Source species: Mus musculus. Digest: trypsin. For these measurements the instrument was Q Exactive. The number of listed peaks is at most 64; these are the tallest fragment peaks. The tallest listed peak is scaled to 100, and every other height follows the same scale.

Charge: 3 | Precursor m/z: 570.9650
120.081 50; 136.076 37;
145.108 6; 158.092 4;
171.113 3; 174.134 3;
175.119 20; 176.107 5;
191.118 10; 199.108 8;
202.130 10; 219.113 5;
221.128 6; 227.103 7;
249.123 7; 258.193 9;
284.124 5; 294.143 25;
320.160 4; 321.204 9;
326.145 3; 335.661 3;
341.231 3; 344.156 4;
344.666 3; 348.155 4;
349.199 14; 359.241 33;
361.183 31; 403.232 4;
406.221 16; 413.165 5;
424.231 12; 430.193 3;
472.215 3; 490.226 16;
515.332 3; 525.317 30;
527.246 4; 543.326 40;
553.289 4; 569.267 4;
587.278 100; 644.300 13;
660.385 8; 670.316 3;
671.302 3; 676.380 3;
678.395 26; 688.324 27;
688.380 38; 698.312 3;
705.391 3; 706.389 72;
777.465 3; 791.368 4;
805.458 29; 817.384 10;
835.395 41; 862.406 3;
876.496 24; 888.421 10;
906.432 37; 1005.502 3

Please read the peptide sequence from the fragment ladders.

Precursor m/z 570.9650 at 3+ works out to 1709.873 Da neutral mass.

Starting from water plus a proton (19.018), the y series reads from the C-terminus:
y1 175.119: +156.101 = R
y? 361.183: +186.064 = a gap consistent with W, or A + D, or E + G
y? 490.226: +129.043 = E
y? 587.278: +97.052 = P
y? 688.324: +101.046 = T
y? 835.395: +147.071 = F
y? 906.432: +71.037 = A
y? 1005.502: +99.070 = V
MH+ - last y ion: 705.38 = a gap of unknown composition

The b-ion series, read from the N-terminus, with a start of 1.007 (one proton):
b1 258.193: +257.186 = L/I with the terminal +144.10
b2 359.241: +101.048 = T
b4 543.326: +184.085 = a gap consistent with P + S
b5 706.389: +163.063 = Y
b6 805.458: +99.069 = V
b7 876.496: +71.038 = A

From these steps alone: (+144.10)-LT[gap 184.085]YVAFTPE[gap 186.064]R. Each L may be isoleucine.

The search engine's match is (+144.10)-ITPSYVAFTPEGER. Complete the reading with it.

184.085 = PS (calculated 184.085)
186.064 = GE (calculated 186.064)
Total: 1709.875 Da calculated, 1709.873 Da from the precursor.

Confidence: almost certain
Ion assignments: {"120.081": "imm. F", "136.076": "imm. Y", "145.108": "whole tag", "158.092": "y1-NH3", "171.113": "int VA", "175.119": "y1", "191.118": "int AF-CO", "199.108": "int TP", "219.113": "int AF", "221.128": "int FT-CO", "227.103": "int PE", "249.123": "int FT", "258.193": "b1", "284.124": "int PEG", "294.143": "y5^2+", "320.160": "int AFT", "335.661": "y6-H2O^2+", "341.231": "b2-H2O", "344.156": "y3-NH3", "344.666": "y6^2+", "348.155": "int PSY", "359.241": "b2", "361.183": "y3", "413.165": "int PEGE", "472.215": "y4-H2O", "490.226": "y4", "515.332": "a4", "525.317": "b4-H2O", "543.326": "b4", "569.267": "y5-H2O", "587.278": "y5", "670.316": "y6-H2O", "671.302": "y6-NH3", "678.395": "a5", "688.324": "y6", "688.380": "b5-H2O", "706.389": "b5", "777.465": "a6", "805.458": "b6", "817.384": "y7-H2O", "835.395": "y7", "876.496": "b7", "888.421": "y8-H2O", "906.432": "y8", "1005.502": "y9"}